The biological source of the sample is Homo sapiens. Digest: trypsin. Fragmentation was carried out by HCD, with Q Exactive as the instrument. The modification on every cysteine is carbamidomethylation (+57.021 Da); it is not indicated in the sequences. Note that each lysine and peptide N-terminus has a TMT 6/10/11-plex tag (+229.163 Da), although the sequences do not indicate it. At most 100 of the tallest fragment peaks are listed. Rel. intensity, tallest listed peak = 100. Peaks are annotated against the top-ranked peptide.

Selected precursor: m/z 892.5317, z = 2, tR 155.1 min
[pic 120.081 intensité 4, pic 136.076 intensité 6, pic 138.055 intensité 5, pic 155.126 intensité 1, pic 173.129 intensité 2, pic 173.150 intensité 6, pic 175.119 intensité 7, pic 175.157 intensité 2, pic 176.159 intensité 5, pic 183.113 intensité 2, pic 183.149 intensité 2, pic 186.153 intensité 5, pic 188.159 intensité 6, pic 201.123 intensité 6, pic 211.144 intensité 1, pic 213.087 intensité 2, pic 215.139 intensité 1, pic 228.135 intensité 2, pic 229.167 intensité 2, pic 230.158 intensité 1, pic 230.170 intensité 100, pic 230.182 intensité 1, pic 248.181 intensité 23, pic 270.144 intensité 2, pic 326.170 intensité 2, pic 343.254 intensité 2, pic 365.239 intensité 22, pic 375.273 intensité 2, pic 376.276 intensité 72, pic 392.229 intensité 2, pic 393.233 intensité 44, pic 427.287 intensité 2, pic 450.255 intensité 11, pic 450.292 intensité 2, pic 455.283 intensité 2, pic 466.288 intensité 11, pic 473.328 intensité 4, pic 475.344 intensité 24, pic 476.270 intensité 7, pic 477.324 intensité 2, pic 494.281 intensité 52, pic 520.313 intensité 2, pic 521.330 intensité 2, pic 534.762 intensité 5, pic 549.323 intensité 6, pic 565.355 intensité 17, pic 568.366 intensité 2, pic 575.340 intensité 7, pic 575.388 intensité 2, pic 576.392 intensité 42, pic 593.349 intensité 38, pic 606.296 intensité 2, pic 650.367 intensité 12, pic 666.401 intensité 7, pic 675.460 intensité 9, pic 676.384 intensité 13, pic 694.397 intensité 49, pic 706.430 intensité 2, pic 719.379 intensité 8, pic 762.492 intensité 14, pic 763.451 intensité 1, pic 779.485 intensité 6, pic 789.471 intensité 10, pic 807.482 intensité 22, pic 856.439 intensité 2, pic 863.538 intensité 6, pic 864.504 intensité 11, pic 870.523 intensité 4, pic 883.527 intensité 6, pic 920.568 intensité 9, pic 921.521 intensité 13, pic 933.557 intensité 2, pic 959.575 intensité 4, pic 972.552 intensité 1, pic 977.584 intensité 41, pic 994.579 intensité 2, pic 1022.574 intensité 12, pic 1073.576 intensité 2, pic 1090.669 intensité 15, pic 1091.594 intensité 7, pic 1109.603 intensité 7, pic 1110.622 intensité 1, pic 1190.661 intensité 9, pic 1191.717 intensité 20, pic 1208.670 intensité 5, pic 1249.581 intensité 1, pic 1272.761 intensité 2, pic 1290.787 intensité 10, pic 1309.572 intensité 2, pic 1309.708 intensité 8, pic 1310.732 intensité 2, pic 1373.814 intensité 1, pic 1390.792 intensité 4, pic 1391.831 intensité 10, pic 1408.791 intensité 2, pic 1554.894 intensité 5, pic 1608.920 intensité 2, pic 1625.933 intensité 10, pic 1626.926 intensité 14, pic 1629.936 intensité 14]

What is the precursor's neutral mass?
Multiplying (m/z − 1.00728) by 2 gives a neutral mass of 1783.049 Da.

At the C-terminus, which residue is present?
K, lysine.

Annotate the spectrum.
376.276 = y1, 475.344 = y2, 576.392 = y3, 675.460 = y4, 762.492 = y5, 863.538 = y6, 920.568 = y7, 977.584 = y8, 1090.669 = y9, 1191.717 = y10, 1290.787 = y11, 1391.831 = y12, 393.233 = b1, 494.281 = b2, 593.349 = b3, 694.397 = b4, 807.482 = b5, 864.504 = b6, 921.521 = b7, 1022.574 = b8, 1109.603 = b9, 1208.670 = b10, 1408.791 = b12, 959.575 = y8-18, 1272.761 = y11-18, 1373.814 = y12-18, 476.270 = b2-18, 575.340 = b3-18, 676.384 = b4-18, 789.471 = b5-18, 1091.594 = b9-18, 1190.661 = b10-18, 365.239 = a1, 466.288 = a2, 565.355 = a3, 666.401 = a4, 779.485 = a5, 994.579 = a8, 883.527 = precursor-18^2+, 173.129 = int. TV-28, 183.113 = int. TV-18, 201.123 = int. TV, 215.139 = int. TL, 228.135 = int. LGG, 136.076 = imm. Y, 230.170 = tag ion

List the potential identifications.
YTVTLGGTSVTVK [0.99]

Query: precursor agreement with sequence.
The error is -0.5 ppm, given a calculated m/z of 892.5321.